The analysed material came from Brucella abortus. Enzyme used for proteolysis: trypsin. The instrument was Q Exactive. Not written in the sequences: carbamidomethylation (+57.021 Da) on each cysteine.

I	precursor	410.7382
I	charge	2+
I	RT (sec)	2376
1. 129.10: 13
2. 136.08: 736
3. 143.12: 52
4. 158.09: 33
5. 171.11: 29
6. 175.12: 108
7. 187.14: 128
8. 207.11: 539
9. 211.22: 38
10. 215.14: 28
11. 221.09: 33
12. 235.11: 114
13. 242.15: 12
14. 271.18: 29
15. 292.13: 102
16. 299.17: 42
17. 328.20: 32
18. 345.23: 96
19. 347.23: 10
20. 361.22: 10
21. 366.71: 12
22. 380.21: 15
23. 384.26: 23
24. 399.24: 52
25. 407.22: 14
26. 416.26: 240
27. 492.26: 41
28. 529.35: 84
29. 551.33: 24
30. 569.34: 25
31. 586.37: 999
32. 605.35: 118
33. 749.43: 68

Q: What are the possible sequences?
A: AYGLAGIR [confident]

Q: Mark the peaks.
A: 136.08 imm. Y | 143.12 GL-CO internal | 158.09 y1-NH3 | 171.11 GL internal | 175.12 y1 | 207.11 a2 | 221.09 YG internal | 235.11 b2 | 242.15 GLA internal | 271.18 y2-NH3 | 292.13 b3 | 299.17 GLAG internal | 328.20 y3-NH3 | 345.23 y3 | 366.71 y7-NH3 2+ | 399.24 y4-NH3 | 416.26 y4 | 529.35 y5 | 569.34 y6-NH3 | 586.37 y6 | 749.43 y7

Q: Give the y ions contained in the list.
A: y1, y3, y4, y5, y6 and y7.

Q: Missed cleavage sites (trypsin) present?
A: None.

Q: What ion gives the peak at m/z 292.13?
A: The ion b3 accounts for m/z 292.13: the first 3 residues (AYG), charge 1+.